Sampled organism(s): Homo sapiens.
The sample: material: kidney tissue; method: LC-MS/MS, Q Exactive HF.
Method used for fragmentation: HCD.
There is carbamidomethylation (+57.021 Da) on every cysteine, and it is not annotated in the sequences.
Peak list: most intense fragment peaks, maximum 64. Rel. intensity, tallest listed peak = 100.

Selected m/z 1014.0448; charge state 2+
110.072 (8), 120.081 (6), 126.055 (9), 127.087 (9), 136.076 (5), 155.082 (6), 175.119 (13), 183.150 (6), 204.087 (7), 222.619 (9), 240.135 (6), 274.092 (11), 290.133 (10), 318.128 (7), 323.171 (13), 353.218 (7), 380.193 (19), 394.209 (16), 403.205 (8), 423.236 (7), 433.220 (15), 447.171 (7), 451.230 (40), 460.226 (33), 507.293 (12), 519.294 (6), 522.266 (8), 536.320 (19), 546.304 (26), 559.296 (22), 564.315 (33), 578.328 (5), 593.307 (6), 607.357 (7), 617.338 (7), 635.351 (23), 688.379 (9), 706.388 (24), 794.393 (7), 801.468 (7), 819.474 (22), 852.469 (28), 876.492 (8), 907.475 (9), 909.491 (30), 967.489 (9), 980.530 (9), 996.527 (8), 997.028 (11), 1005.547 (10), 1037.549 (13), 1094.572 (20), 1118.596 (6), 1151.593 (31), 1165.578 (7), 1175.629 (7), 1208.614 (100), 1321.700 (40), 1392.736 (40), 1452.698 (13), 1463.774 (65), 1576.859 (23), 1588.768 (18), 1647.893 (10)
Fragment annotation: 175.119 y1 +R, 403.205 y5, 460.226 y6 +G, 559.296 y7 +V, 852.469 y10 +PPV, 909.491 y11 +G, 980.530 y12 +A, 1037.549 y13 +G, 1094.572 y14 +G, 1151.593 y15 +G, 1208.614 y16 +G, 1321.700 y17 +L, 1392.736 y18 +A, 1463.774 y19 +A, 1576.859 y20 +I, 1647.893 y21 +A, 155.082 b2 +GP, 380.193 b5 +GPA, 451.230 b6 +A, 564.315 b7 +I, 635.351 b8 +A, 706.388 b9 +A, 819.474 b10 +L, 876.492 b11 +G, 1118.596 b15, 433.220 b6-H2O, 546.304 b7-H2O, 617.338 b8-H2O, 688.379 b9-H2O, 801.468 b10-H2O, 127.087 a2, 423.236 a6, 536.320 a7, 607.357 a8, 240.135 int. PAA, 323.171 int. PGPA, 353.218 int. PAAI, 394.209 int. PGPAA, 507.293 int. PGPAAI
Proposed peptides:
#1 GPGPAAIAALGGGGAGPPVVGGGGGR: 99%
PTMs: none | Elemental formula: C87H143N29O27 | Calculated mass: 2026.0708 Da | Mass error: +2.1 ppm | Explained intensity: 80% | Taxon: Homo sapiens | Measured neutral mass: 2026.075 Da | Stretches of unproven order: G1-P2, G3-A5, P17-V19